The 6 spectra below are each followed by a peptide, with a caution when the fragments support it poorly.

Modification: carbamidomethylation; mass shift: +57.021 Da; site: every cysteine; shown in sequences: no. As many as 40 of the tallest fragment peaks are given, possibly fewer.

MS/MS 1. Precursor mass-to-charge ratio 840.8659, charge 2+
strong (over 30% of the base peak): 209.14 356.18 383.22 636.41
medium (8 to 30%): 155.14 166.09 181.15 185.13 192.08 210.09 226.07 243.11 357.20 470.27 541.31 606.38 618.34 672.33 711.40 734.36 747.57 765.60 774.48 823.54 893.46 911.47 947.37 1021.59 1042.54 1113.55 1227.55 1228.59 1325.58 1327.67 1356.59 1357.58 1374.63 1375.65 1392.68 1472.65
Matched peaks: 185.13: y1 +R[Label:13C(6)15N(4)] | 383.22: y3 +PT | 734.36: y6 +PSS[Phospho] | 606.38: y10^2 | 1325.58: y11 +N | 1472.65: y12 +F | 209.14: b2 +AH | 356.18: b3 +F | 470.27: b4 +N | 541.31: b5 +A | 672.33: b6 +M | 947.37: b8 +FQ | 636.41: y6-H3PO4 | 911.47: y8-H3PO4 | 1042.54: y9-H3PO4 | 1227.55: y11-H3PO4 | 1374.63: y12-H3PO4 | 192.08: b2-NH3 | 181.15: a2 | 1113.55: y10-H3PO4 or b10-H2O | 357.20: b3 isotope | 1228.59: y11-H3PO4 isotope | 1375.65: y12-H3PO4 isotope
Possible sequences: {"AHFNAMFQPSS[Phospho]PTR[Label:13C(6)15N(4)]": 0.85, "AHFNAMFQPS[Phospho]SPTR[Label:13C(6)15N(4)]": 0.10}
Protein's organism: Homo sapiens | Order not fixed by the main ion series: A1-H2, F7-Q8, P9-S11, P12-T13

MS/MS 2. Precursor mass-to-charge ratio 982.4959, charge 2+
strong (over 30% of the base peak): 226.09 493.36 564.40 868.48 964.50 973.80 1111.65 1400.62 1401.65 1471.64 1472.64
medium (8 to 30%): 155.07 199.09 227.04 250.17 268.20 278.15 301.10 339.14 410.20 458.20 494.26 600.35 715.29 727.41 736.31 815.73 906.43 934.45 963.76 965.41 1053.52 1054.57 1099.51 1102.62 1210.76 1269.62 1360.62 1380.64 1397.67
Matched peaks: no assignments
Possible sequences: no reliable match

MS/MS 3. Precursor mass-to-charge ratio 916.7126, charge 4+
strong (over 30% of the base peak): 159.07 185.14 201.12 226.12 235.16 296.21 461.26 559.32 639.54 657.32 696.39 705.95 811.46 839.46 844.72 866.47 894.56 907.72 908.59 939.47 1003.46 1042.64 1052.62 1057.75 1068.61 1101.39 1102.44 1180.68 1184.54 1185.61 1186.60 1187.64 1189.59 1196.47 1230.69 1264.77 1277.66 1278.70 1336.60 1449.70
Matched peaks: 559.32: y5 | 696.39: y6 +H | 811.46: y7 +D | 1052.62: y9 +LQ | 1180.68: y10 +Q | 1277.66: y11 +P | 639.54: y11^2 | 1042.64: y18^2 | 866.47: y22^3 | 201.12: b2 +VT | 461.26: b4 +LF | 839.46: b14^2 | 1057.75: b18^2 | 1101.39: b19^2 +S | 296.21: b3-H2O | 939.47: y8 or b8 | 1068.61: b9 or y27^3 | 159.07: imm W | 1278.70: y11 isotope
Possible sequences: {"VTLFLHNNEVFHEPHIADSWPQLQDHFSAVK[Label:13C(6)15N(2)]": 0.99}
Protein's organism: Homo sapiens | Order not fixed by the main ion series: V1-T2, L3-F4, L5-E9, V10-E13, H15-D18, L23-Q24, F27-K31

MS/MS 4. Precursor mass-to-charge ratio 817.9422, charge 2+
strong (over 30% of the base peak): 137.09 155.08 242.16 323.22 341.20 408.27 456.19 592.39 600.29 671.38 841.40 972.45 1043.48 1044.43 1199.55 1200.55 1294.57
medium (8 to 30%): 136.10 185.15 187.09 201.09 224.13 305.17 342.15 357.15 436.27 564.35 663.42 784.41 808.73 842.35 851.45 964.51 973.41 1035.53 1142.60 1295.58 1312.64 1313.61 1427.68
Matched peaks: 155.08: y1 +K[Label:13C(6)15N(2)] | 242.16: y2 +S | 341.20: y3 +V | 456.19: y4 +D | 600.29: y6 +GS | 671.38: y7 +A | 784.41: y8 +I | 841.40: y9 +G | 972.45: y10 +M | 1043.48: y11 +A | 1142.60: y12 +V | 1199.55: y13 +G | 1312.64: y14 +I | 1427.68: y15 +D | 323.22: b3 +K[Label:13C(6)15N(2)]AD | 436.27: b4 +I | 592.39: b6 +GV | 663.42: b7 +A | 851.45: b9 +MG | 964.51: b10 +I | 1035.53: b11 +A | 1294.57: b14 +GSD | 137.09: y1-H2O | 224.13: y2-H2O | 305.17: b3-H2O | 408.27: a4 | 564.35: a6 | 808.73: precursor-H2O^2 | 842.35: y9 isotope | 973.41: y10 isotope | 1044.43: y11 isotope | 1200.55: y13 isotope | 1295.58: b14 isotope
Possible sequences: {"K[Label:13C(6)15N(2)]ADIGVAMGIAGSDVSK[Label:13C(6)15N(2)]": 0.99}
Order not fixed by the main ion series: K1-A2, G12-S13

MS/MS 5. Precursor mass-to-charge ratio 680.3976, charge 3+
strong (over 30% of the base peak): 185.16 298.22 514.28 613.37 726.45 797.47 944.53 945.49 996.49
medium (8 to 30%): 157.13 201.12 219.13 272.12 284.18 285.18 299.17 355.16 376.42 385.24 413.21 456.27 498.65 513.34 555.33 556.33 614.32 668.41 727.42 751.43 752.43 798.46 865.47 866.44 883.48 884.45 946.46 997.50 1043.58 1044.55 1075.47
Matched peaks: 298.22: y2 +LR[Label:13C(6)15N(4)] | 413.21: y3 +D | 514.28: y4 +T | 613.37: y5 +V | 726.45: y6 +L | 797.47: y7 +A | 944.53: y8 +F | 1043.58: y9 +V | 284.18: b3 +LAV | 355.16: b4 +A | 555.33: b6 +EA | 668.41: b7 +L | 385.24: b8^2 +T | 883.48: b9 +N | 996.49: b10 +L | 498.65: b10^2 | 513.34: y9-H2O^2 | 751.43: b8-H2O | 865.47: b9-H2O | 157.13: a2 | 456.27: a5 | 185.16: y1 or b2 | 614.32: y5 isotope | 727.42: y6 isotope | 798.46: y7 isotope | 945.49: y8 isotope | 997.50: b10 isotope | 1044.55: y9 isotope
Possible sequences: {"LAVAEALTNLVFALVTDLR[Label:13C(6)15N(4)]": 0.99}
Protein's organism: Homo sapiens | Order not fixed by the main ion series: L1-V3, E5-A6, L18-R19

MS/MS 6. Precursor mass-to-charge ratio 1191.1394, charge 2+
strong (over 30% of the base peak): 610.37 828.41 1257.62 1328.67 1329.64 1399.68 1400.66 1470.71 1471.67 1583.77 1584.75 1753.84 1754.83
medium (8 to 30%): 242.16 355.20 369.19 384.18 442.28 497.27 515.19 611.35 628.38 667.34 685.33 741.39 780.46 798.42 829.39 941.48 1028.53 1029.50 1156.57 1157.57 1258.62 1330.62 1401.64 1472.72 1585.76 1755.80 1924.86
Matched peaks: 242.16: y2 +GR[Label:13C(6)15N(4)] | 355.20: y3 +L | 442.28: y4 +S | 610.37: y6 +PA | 741.39: y7 +M | 828.41: y8 +S | 941.48: y9 +L | 1028.53: y10 +S | 1156.57: y11 +Q | 1257.62: y12 +T | 1328.67: y13 +A | 1399.68: y14 +A | 1470.71: y15 +A | 1583.77: y16 +L | 1753.84: y18 +GL | 515.19: b6 | 628.38: b7 +I | 685.33: b8 +G | 798.42: b9 +L | 369.19: b4-H2O | 497.27: b6-H2O | 667.34: b8-H2O | 780.46: b9-H2O | 1754.83: b19-NH3 | 611.35: y6 isotope | 829.39: y8 isotope | 1029.50: y10 isotope | 1157.57: y11 isotope | 1258.62: y12 isotope | 1329.64: y13 isotope | 1400.66: y14 isotope | 1471.67: y15 isotope | 1584.75: y16 isotope | 1755.80: b19-NH3 isotope
Possible sequences: {"DLSAAGIGLLAAATQSLSMPASLGR[Label:13C(6)15N(4)]": 0.99}
Protein's organism: Homo sapiens | Order not fixed by the main ion series: D1-G6, P20-A21, G24-R25

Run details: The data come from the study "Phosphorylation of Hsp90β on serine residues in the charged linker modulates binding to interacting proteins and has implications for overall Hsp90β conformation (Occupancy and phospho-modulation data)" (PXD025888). Organism: Homo sapiens. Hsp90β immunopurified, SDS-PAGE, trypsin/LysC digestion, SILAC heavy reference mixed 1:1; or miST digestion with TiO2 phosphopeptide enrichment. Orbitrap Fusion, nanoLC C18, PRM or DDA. The mass spectrometer used for acquisition was Orbitrap Fusion. Fragment tolerance: 0.5 m/z.